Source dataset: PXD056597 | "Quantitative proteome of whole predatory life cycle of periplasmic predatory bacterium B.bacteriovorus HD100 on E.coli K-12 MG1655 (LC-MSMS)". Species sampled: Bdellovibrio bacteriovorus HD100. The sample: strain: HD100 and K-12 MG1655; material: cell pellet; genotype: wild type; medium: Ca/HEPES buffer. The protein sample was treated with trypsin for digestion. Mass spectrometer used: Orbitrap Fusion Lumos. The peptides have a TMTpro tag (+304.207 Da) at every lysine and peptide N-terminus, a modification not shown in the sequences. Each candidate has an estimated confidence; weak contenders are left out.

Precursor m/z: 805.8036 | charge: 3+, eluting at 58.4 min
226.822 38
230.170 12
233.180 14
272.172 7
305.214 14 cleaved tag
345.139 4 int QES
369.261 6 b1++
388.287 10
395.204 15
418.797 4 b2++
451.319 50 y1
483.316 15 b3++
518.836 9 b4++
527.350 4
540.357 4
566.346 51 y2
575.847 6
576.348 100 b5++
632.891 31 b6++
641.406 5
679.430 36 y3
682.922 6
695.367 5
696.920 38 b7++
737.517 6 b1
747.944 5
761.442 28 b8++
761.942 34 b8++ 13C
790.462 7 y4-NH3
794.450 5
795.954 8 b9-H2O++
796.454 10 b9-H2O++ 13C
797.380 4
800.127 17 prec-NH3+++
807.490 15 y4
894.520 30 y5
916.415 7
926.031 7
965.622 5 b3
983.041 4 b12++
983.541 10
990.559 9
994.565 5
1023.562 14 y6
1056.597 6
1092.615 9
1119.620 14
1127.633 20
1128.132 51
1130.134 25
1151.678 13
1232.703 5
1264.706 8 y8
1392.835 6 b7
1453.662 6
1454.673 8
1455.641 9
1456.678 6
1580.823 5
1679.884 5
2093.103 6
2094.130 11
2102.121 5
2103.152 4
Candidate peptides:
1. KVEADIQESQLDK (99%)
Precursor mass error: +2.1 ppm
Intensity explained: 59%
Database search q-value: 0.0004
Species: Bdellovibrio bacteriovorus
Measured neutral mass: 2414.389 Da
Order not fixed by the main ion series: none